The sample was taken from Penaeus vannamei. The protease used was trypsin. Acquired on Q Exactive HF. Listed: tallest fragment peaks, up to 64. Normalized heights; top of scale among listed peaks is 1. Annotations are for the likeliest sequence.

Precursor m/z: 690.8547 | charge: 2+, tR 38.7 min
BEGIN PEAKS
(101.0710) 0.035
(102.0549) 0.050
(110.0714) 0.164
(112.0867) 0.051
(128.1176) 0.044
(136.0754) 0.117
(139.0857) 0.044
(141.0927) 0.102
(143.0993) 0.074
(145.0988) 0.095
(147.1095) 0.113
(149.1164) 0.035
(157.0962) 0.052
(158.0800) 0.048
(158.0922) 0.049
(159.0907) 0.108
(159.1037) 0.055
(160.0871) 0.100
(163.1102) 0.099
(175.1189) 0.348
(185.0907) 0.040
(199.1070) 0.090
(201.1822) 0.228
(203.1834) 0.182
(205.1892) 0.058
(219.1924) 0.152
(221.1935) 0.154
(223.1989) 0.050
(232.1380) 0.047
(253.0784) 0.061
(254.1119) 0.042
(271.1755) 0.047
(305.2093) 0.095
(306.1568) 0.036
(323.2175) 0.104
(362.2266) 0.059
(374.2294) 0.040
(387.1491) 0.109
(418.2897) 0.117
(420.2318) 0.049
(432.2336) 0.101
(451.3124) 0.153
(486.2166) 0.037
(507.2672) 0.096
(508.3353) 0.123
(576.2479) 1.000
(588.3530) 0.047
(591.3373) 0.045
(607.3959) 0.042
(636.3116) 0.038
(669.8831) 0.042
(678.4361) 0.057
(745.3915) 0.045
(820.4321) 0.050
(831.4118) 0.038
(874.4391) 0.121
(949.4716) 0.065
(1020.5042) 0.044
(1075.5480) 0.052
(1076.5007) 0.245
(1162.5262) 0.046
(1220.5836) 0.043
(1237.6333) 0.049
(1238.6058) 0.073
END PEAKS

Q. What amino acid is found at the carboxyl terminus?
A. It is arginine (R).

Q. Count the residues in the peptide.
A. The peptide is 9 residues long.

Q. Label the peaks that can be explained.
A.
| m/z | ion |
|---|---|
| 175.1189 | y1 |
| 432.2336 | y3 |
| 745.3915 | y6 |
| 874.4391 | y7 |
| 507.2672 | b2 |
| 636.3116 | b3 |
| 820.4321 | b5 |
| 949.4716 | b6 |
| 1020.5042 | b7 |
| 158.0922 | y1-17 |
| 102.0549 | imm(E) |
| 112.0867 | imm(R-17) |
| 159.0907 | imm(W) |
| 305.2093 | whole tag |

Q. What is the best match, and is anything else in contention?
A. [iTRAQ8plex]-SDELAEAWR
Assignment confidence: 0.99

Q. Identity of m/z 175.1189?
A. It is y1 at m/z 175.1189: the last residue (R), charge 1+.

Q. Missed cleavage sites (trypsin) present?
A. No.

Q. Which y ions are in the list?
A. y1, y3, y6 and y7.

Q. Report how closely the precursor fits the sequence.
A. Calc. m/z 690.8567, error -2.9 ppm.